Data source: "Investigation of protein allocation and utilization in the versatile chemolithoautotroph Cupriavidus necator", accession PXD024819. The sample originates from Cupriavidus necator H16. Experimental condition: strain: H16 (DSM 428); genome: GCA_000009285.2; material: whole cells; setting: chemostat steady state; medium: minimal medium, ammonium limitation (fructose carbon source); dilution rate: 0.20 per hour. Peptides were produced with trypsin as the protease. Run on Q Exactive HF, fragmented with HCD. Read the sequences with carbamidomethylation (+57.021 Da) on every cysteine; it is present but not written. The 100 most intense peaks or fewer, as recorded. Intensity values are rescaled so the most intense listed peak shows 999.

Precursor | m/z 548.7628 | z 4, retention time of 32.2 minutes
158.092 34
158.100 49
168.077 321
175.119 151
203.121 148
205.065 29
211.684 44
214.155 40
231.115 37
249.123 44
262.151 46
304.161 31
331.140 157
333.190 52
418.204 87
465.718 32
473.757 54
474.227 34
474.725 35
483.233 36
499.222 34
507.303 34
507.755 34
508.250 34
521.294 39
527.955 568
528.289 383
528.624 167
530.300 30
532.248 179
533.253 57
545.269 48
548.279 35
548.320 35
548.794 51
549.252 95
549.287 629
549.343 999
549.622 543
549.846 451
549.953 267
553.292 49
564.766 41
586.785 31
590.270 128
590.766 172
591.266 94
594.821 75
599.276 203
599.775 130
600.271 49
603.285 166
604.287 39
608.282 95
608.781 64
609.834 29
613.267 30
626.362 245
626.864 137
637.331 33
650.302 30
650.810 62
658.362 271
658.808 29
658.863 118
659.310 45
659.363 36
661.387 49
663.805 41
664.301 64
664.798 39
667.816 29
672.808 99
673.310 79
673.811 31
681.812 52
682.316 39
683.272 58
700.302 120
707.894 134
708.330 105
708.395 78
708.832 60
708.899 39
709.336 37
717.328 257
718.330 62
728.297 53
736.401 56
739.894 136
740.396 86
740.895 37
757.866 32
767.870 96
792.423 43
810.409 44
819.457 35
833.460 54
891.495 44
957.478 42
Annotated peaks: y1-NH3 (158.092), y1 (175.119), a2 (214.155), y2 (304.161), y3 (418.204), b9-H2O++ (474.227), b9-NH3++ (474.725), b9++ (483.233), internal TYSF (499.222), y4 (532.248), y4 13C (533.253), b10++ (564.766), b11-H2O++ (599.276), b11-H2O++ 13C (599.775), b11-H2O++ 13C2 (600.271), y5 (603.285), y5 13C (604.287), b11++ (608.282), b11++ 13C (608.781), b12-H2O++ (672.808), b12-H2O++ 13C (673.310), b12-H2O++ 13C2 (673.811), b12++ (681.812), b12++ 13C (682.316), y6-NH3 (700.302), y6 (717.328), y6 13C (718.330)
Peptide call: QIHGFGSHTYSFINANNER
Posterior probability: 99%
Other contenders: none in contention
Molecular formula: C96H138N30O30; Calculated monoisotopic mass: 2191.0195 Da; Bonds covered: 10 of 18; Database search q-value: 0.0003; Protein: Catalase (katE1, Q0K737); Taxon: Cupriavidus necator; Observed mass: 2191.022 Da